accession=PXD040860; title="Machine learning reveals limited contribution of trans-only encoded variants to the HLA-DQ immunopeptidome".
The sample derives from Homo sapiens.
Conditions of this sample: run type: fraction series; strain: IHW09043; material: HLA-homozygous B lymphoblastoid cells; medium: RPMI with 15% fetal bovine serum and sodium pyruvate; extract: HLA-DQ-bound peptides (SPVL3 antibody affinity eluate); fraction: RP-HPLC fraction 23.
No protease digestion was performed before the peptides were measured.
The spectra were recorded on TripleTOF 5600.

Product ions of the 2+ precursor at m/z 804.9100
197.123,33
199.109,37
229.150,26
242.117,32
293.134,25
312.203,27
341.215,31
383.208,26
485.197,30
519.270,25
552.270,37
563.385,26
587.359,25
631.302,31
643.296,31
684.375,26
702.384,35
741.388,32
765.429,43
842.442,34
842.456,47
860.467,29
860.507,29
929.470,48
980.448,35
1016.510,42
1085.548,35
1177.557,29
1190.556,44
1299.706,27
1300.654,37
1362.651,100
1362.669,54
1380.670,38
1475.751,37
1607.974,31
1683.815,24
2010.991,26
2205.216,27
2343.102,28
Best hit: TPLATAFGTSSSSATLP (90%)
Precursor error: +0.7 ppm | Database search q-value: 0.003 | Protein match: Neutral amino acid transporter B(0) (SLC1A5, Q15758) | Observed mass: 1607.805 Da | Order not fixed by the main ion series: T1-P2, A4-F7, G8-T9, S10-T15, L16-P17
Peak annotations:
199.109 b2
229.150 y2
312.203 b3
684.375 b7-H2O
702.384 b7
741.388 b8-H2O
842.442 b9-H2O
860.467 b9
929.470 b10-H2O
1016.510 b11-H2O
1190.556 b13-H2O
1362.651 b15-H2O
1380.670 b15
1475.751 b16-H2O